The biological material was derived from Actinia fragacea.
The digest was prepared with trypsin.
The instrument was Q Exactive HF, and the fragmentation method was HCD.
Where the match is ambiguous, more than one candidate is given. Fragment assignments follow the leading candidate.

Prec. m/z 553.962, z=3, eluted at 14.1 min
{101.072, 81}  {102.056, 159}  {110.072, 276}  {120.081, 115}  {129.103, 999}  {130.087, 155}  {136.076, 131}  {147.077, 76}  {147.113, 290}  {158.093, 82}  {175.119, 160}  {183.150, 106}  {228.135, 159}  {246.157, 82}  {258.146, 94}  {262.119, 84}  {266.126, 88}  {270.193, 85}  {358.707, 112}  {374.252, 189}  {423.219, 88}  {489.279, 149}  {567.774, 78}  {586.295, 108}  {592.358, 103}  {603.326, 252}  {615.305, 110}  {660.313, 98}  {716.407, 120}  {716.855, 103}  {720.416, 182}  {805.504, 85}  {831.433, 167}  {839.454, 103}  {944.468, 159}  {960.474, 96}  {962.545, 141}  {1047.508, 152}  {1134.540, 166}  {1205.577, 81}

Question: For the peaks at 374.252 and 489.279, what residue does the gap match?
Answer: Gap: 115.027 | Match: aspartate (D) | Residue mass: 115.027

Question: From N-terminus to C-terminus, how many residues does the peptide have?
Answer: Its length is 15 residues.

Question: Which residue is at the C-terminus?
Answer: Arginine, written R.

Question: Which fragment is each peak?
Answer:
175.12 → y1
246.16 → y2
374.25 → y3
489.28 → y4
603.33 → y5
716.41 → y6
358.71 → y6^2
831.43 → y7
960.47 → y8
1047.51 → y9
1134.54 → y10
567.77 → y10^2
1205.58 → y11
660.31 → y12^2
716.86 → y13^2
944.47 → b9
158.09 → y1-17
102.06 → Imm-E

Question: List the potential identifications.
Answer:
1) KVLNASSEDLNDKAR [0.99]

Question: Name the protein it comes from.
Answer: Guanylate-binding protein 2-like (LOC116308679, A0A6P8JF70, Actinia tenebrosa), residues 221 to 235.

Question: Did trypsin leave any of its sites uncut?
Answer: 2, namely after K1 and K13.

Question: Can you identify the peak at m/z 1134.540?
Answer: The ion at m/z 1134.540 is y10, corresponding to the last 10 residues (SSEDLNDKAR), charge 1+.